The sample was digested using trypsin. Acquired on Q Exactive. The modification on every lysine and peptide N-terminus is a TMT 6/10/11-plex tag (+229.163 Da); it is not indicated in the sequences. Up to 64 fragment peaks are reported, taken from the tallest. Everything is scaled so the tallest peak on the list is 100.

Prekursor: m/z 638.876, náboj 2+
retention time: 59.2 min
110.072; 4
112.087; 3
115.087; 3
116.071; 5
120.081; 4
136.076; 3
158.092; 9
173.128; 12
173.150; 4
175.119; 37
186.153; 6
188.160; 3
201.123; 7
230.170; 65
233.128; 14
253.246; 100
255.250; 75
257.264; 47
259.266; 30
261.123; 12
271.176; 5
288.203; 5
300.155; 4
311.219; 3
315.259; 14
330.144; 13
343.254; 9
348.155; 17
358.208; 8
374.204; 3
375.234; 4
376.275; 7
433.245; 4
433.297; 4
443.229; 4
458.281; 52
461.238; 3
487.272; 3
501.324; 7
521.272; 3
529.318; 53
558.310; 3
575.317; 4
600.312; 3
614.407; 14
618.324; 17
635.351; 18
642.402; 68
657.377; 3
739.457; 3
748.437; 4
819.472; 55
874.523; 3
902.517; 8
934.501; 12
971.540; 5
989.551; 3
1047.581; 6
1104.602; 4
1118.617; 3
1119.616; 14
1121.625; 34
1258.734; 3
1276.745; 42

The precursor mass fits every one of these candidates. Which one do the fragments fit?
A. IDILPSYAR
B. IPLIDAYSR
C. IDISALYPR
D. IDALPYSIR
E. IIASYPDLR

Choose D, IDALPYSIR.

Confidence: 99%
Ion assignments: 112.087: Imm-R-NH3; 136.076: Imm-Y; 158.092: y1-NH3; 173.128: internal-SI-CO; 175.119: y1; 201.123: internal-SI; 230.170: whole tag; 233.128: internal-PY-CO; 261.123: internal-PY; 271.176: y2-NH3; 288.203: y2; 300.155: internal-DAL; 315.259: a1; 330.144: internal-PYS-H2O; 343.254: b1; 348.155: internal-PYS; 358.208: y3-NH3; 375.234: y3; 458.281: b2; 461.238: internal-LPYS; 501.324: a3; 521.272: y4-NH3; 529.318: b3; 614.407: a4; 618.324: y5-NH3; 635.351: y5; 642.402: b4; 739.457: b5; 748.437: y6; 819.472: y7; 874.523: a6; 902.517: b6; 934.501: y8; 971.540: b7-H2O; 989.551: b7; 1276.745: prec